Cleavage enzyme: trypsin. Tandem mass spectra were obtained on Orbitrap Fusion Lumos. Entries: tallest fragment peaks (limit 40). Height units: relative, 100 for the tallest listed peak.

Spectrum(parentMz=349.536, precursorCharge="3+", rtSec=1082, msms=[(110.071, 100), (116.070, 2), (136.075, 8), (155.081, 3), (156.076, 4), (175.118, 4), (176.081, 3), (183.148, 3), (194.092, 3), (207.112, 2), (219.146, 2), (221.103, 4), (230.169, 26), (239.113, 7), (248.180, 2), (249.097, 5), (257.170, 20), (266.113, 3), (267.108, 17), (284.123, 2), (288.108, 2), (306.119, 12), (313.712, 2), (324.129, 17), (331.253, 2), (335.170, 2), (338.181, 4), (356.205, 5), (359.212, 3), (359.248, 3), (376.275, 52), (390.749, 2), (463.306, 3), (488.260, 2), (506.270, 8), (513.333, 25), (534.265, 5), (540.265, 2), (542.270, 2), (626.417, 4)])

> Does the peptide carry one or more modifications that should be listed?
Yes, it carries a TMT 6/10/11-plex tag on K7.

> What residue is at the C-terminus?
Lysine, written K.

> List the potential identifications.
  HEGPLHK(+229.16) (confidence 95%)

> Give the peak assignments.
immonium H	110.071
int GP	155.081
tag ion	230.169
a2	239.113
b2-H2O	249.097
y2²⁺	257.170
int EGP-H2O	266.113
b2	267.108
int EGP	284.123
b3-H2O	306.119
y3²⁺	313.712
b3	324.129
y1-NH3	359.248
y1	376.275
y5²⁺	390.749
a5	506.270
y2	513.333
b5	534.265
y3	626.417

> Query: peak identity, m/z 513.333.
For m/z 513.333, the assignment is y2: the last 2 residues (HK), charge 1+.

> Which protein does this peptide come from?
Angiotensin-converting enzyme 2 (ACE2, Q56H28), residues 535 to 541 (other genes whose proteins hold it: 1).

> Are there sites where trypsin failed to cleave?
No, none.